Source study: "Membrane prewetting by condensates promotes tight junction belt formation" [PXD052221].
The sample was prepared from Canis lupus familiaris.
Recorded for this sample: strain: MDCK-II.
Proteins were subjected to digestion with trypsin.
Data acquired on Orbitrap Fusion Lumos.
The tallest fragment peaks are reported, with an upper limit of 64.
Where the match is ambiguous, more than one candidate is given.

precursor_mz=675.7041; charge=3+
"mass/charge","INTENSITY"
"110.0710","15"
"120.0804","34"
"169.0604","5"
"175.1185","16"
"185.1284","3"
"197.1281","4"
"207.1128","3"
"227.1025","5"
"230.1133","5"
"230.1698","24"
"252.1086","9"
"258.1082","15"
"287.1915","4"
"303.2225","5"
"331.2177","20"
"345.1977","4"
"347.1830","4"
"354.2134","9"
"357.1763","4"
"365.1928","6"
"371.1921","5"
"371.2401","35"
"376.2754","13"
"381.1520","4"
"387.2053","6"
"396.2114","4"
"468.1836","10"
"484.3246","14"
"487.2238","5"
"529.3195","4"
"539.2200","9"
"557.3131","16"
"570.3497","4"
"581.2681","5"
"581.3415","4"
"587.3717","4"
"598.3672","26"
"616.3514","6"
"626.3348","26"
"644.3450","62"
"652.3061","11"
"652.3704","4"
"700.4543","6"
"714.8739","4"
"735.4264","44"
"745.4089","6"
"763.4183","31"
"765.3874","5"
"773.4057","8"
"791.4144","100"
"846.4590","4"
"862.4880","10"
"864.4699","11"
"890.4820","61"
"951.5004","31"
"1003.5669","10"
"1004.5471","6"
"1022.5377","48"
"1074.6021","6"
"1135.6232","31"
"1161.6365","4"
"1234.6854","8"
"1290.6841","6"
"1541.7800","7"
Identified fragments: b5 = 791.4144, b4 = 644.3450, b6 = 890.4820, y9 = 1022.5377, y6 = 735.4264, y3 = 371.2401, Imm-F = 120.0804, y8 = 951.5004, a5 = 763.4183, y10 = 1135.6232, b4-H2O = 626.3348, y5 = 598.3672, tag ion = 230.1698, b1 = 331.2177, b3 = 557.3131, y1 = 175.1185, Imm-H = 110.0710, y4 = 484.3246, y7 = 864.4699, b7 = 1003.5669, a6 = 862.4880, SEHN internal = 468.1836, y3-NH3 = 354.2134, HN internal = 252.1086, b5-H2O = 773.4057, y11 = 1234.6854, b12 = 1541.7800, b10 = 1290.6841, HNI internal = 365.1928, b8 = 1074.6021, a4 = 616.3514, PE internal = 227.1025, a1 = 303.2225, a3 = 529.3195, y5-NH3 = 581.3415, y7-H2O = 846.4590, PV internal = 197.1281, b9 = 1161.6365, EHN internal = 381.1520, LA internal = 185.1284
Leading candidate: (+229.16)-TPESFVLASEHNIPVR (prob. 99%)
Modifications: a TMT 6/10/11-plex tag on the N-terminus
Chemical formula: C88[13C]4H146N23[15N]O27
Bonds covered: 13 of 15
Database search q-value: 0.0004
From protein: protein-tyrosine-phosphatase (PTPN12, A0A8C0SYP1)
Location: 684-699
Species: Canis lupus
Order not shown by the fragments: P2-E3, P14-V15